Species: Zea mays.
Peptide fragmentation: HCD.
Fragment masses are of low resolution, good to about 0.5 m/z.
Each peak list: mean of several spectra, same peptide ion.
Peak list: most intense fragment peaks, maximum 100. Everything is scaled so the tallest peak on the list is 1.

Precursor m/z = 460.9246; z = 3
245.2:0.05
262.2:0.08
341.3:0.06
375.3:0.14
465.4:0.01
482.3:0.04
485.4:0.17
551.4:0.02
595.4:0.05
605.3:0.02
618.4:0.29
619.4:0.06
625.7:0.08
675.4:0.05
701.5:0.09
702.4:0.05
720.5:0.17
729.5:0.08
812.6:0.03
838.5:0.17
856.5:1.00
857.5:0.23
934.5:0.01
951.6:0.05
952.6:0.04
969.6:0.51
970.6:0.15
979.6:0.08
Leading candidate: LANILHTNELSR
Estimated confidence: fairly high
Modified residues: none; Chemical formula: C59H101N19O19; Theoretical neutral mass: 1379.7521 Da; Matched intensity: 81%; Bonds covered: 5 of 11
Interpreted peaks: 262.2 y2, 375.3 y3, 618.4 y5, 856.5 y7, 969.6 y8, 485.4 y8++, 245.2 y2-NH3, 701.5 y6-H2O, 838.5 y7-H2O, 951.6 y8-H2O, 625.7 y11-H2O++, 619.4 y5 13C, 857.5 y7 13C, 970.6 y8 13C